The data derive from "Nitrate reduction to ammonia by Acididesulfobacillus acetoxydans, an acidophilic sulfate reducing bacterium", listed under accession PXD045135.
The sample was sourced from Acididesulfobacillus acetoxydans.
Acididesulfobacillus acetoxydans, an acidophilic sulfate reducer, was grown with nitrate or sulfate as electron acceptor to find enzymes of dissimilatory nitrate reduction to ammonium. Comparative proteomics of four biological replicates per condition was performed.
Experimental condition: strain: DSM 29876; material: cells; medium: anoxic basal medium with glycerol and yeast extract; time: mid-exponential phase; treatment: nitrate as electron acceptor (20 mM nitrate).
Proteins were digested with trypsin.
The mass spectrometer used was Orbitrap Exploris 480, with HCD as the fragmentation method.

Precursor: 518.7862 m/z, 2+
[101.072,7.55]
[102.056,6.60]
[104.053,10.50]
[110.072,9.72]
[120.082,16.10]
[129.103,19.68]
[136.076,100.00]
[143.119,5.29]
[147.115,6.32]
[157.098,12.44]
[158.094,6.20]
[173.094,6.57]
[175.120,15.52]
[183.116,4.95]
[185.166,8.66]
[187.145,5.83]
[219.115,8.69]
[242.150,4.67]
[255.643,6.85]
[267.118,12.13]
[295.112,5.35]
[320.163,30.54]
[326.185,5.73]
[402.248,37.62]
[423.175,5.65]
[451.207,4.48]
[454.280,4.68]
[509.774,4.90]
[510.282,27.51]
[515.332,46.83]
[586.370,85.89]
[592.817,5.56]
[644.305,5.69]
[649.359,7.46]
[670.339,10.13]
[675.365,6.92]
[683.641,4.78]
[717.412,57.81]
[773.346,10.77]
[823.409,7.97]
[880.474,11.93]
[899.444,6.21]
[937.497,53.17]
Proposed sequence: VGYMALGLGR [99%]
Modifications: none
Molecular formula: C46H77N13O12S
Calculated mass: 1035.5535 Da
Source protein: HD/PDEase domain protein (DEACI_0122, A0A8S0XA45)
Fragment ions: 104.05 [immonium M], 129.10 [a(2)], 136.08 [immonium Y], 157.10 [b(2)], 158.09 [y(1)-17], 175.12 [y(1)], 242.15 [int ALG], 267.12 [int YM-28], 295.11 [int YM], 320.16 [b(3)], 402.25 [y(4)], 423.18 [int GYMA], 451.21 [b(4)], 515.33 [y(5)], 586.37 [y(6)], 717.41 [y(7)], 880.47 [y(8)], 937.50 [y(9)]